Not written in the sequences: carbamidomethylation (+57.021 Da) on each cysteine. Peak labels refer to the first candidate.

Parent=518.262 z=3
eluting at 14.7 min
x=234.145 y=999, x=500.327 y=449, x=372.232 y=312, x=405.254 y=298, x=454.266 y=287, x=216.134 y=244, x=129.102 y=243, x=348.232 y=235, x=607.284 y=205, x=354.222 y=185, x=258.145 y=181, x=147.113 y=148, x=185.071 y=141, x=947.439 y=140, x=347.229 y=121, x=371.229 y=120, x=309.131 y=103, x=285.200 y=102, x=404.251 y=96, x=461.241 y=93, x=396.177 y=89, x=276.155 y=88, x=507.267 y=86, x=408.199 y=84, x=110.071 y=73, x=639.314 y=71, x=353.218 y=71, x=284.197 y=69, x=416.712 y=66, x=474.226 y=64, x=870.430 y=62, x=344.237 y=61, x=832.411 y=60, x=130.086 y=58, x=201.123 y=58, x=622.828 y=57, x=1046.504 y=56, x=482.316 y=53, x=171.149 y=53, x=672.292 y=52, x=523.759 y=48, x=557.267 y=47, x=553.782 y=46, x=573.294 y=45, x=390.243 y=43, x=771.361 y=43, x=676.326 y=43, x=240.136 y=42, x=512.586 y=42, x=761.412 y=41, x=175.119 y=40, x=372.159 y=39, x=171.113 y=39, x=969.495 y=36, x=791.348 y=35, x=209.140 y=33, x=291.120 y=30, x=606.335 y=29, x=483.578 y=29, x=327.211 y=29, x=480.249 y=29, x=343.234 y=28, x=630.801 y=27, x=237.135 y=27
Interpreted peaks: imm. H = 110.07; y1-H2O = 129.10; y1-NH3 = 130.09; y1 = 147.11; y2-H2O = 258.15; y2 = 276.16; b3-H2O = 291.12; b3 = 309.13; b4 = 408.20; y7++ = 416.71; y12+++ = 461.24; y8++ = 474.23; y13+++ = 480.25; b5 = 507.27; parent-NH3+++ = 512.59; y9++ = 523.76; y10++ = 573.29; b6 = 606.34; y11++ = 622.83; b12-NH3++ = 630.80; b12++ = 639.31; y5 = 676.33; y7 = 832.41; y8 = 947.44; y9 = 1046.50
Proposed peptide: NGHVVVN(+0.98)GVERDEK
ID confidence: 99%
Theoretical neutral mass: 1551.7641 Da | Intensity explained: 28% | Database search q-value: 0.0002 | Residues the ladder does not order: G8-V9, E10-D12

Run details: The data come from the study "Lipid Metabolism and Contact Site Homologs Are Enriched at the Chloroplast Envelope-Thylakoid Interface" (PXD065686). The sample was obtained from Lathyrus oleraceus. Experimental condition: material: chloroplast membrane fraction; extract: sucrose gradient membrane fraction, in-gel tryptic digest. Proteins were digested with trypsin. MS used: Orbitrap Eclipse.